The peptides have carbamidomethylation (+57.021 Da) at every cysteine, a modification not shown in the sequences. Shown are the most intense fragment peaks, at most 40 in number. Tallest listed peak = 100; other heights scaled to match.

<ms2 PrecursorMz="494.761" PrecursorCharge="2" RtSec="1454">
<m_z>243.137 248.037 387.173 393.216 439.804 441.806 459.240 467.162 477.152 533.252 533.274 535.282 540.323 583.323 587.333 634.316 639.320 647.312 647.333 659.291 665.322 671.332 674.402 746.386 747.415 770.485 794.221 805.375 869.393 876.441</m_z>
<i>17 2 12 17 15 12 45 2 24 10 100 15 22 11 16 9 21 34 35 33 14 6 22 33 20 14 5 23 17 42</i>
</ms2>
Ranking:
* ELVNPASMK	0.90
Chemical formula: C42H73N11O14S
Share of listed intensity explained: 31%
Bond coverage: 3 of 8
Precursor neutral mass: 987.507 Da
Residues whose order the peaks leave open: E1-L2, P5-K9
Identified fragments:
b_2 243.137
y_5 533.274
b_5-H2O 535.282
y_6 647.312
y_7 746.386

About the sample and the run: Digestion was done with trypsin. The instrument was Q Exactive.